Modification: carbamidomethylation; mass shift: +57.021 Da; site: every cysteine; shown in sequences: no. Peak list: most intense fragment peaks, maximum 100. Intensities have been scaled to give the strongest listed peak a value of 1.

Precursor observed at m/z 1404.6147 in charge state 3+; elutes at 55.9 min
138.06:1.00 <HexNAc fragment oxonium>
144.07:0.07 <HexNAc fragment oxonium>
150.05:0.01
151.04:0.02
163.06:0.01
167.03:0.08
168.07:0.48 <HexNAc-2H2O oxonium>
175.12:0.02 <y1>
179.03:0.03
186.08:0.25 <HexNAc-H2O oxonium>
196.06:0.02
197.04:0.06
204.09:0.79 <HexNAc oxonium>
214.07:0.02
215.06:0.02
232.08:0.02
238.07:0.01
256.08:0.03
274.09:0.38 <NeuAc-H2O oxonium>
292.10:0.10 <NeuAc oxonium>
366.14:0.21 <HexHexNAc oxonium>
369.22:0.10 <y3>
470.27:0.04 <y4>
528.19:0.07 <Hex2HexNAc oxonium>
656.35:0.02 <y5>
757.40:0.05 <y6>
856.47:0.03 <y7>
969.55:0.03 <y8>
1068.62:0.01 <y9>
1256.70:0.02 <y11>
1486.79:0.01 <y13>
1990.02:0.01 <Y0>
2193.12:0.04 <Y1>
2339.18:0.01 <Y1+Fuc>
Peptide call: FIN[Glycan:HexNAc4Hex6Fuc1NeuAc1]ETESTVIVTWTPPR, probable
Mass error: +3.3 ppm
Explained intensity: 92%
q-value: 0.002
Source protein: Fibronectin (FN1, Q28377)
Precursor neutral mass: 4210.822 Da

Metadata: Organism of origin: Equus caballus. enzyme=trypsin. The peptides were measured on Q Exactive.